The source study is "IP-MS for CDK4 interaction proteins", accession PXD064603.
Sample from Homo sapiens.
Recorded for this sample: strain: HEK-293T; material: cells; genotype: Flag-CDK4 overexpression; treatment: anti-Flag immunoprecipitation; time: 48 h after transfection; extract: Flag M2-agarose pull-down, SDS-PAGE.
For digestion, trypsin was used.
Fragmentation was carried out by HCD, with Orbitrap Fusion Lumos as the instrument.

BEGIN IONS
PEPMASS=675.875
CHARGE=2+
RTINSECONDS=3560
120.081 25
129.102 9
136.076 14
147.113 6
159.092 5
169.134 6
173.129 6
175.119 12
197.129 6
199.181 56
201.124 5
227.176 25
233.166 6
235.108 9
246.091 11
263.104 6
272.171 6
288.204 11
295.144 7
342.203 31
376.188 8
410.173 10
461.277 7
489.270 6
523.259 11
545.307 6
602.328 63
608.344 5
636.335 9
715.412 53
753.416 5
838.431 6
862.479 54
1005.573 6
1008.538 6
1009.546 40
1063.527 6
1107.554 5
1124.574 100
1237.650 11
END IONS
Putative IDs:
* LLDFFLGQEIR	99%
Modified residues: none | Theoretical neutral mass: 1349.7343 Da | Matched intensity: 84% | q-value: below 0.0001 | Protein match: Metal transporter CNNM4 (CNNM4, Q6P4Q7) | Organism: Homo sapiens
What each peak is:
120.081 → imm F
175.119 → y1+
199.181 → a2+
227.176 → b2+
235.108 → int. DF-CO
263.104 → int. DF
288.204 → y2+
295.144 → int. FF
342.203 → b3+
376.188 → int. LDF
410.173 → int. DFF
461.277 → a4+
489.270 → b4+
523.259 → int. LDFF
545.307 → y4+
602.328 → y5+
608.344 → a5+
636.335 → b5+
715.412 → y6+
862.479 → y7+
1009.546 → y8+
1107.554 → y9-NH3+
1124.574 → y9+
1237.650 → y10+